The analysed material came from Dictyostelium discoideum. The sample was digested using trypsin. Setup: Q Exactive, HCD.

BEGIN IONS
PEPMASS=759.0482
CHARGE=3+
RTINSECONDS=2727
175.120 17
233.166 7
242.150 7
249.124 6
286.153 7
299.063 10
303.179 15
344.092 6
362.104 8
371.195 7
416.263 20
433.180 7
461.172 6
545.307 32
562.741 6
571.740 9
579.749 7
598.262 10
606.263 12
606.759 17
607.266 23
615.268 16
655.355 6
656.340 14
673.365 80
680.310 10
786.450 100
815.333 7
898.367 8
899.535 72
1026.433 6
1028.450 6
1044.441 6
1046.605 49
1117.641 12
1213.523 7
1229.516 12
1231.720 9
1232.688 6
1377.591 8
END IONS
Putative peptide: ESM[Dioxidation]VAHQTQNAFLLQEIQR, probable
Formula: C96H155N29O33S
Bonds covered: 11 of 18
Order taken from the database: E1-Q7, T8-Q9
Explained peaks: 175.120 -> y1; 303.179 -> y2; 416.263 -> y3; 545.307 -> y4; 673.365 -> y5; 786.450 -> y6; 899.535 -> y7; 1046.605 -> y8; 1117.641 -> y9; 815.333 -> b7; 1044.441 -> b9; 579.749 -> b10++; 1229.516 -> b11; 615.268 -> b11++; 286.153 -> y2-NH3; 655.355 -> y5-H2O; 656.340 -> y5-NH3; 362.104 -> b3-H2O; 461.172 -> b4-H2O; 1026.433 -> b9-H2O; 606.263 -> b11-H2O++; 606.759 -> b11-NH3++; 242.150 -> LQ internal; 371.195 -> LQE internal; 607.266 -> b11-NH3++ M+1